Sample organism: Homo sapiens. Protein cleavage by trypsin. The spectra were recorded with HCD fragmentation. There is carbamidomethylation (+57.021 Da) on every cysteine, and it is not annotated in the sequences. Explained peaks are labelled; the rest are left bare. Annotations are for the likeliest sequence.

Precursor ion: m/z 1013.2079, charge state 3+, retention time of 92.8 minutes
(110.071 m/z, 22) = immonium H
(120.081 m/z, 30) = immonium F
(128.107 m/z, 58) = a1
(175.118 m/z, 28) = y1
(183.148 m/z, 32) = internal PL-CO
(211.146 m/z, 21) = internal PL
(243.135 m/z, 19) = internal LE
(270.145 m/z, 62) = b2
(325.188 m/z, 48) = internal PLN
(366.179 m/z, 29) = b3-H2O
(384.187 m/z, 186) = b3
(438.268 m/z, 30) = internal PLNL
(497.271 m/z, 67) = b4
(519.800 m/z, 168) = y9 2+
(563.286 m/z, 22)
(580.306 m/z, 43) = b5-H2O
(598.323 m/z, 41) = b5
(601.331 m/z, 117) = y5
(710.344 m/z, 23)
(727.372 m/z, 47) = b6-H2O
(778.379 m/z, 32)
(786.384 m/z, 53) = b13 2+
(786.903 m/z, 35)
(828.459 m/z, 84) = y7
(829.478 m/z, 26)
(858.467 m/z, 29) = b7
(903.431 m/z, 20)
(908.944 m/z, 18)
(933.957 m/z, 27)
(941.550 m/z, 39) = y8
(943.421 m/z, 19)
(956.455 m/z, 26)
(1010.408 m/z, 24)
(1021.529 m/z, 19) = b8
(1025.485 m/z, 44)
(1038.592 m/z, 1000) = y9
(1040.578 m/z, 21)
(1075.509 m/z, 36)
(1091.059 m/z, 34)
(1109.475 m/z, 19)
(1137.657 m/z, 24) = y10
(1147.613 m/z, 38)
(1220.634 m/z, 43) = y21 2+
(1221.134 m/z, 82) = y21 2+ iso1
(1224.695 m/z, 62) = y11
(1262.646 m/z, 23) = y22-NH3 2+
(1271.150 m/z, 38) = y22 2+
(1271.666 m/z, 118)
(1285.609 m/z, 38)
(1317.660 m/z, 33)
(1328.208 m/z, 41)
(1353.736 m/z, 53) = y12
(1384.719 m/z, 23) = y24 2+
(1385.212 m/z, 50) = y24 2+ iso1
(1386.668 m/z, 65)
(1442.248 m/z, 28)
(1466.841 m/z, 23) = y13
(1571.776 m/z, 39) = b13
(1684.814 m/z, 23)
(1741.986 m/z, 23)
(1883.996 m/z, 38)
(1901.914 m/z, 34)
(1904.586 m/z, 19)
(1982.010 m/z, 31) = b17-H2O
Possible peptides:
1) (ac)-LNNLTFLYLDHNALESVPLNLPESLR [confident, 99%]
Molecular formula: C138H217N35O42
Calculated mass: 3036.5920 Da
Precursor error: +3.2 ppm
Matched intensity: 75%
Source protein: Mimecan (OGN, P20774)
Residues: 212-237
Taxon: Homo sapiens
Stretches of unproven order: L1-N2, F6-L7, L9-A13, N20-L21, P22-L25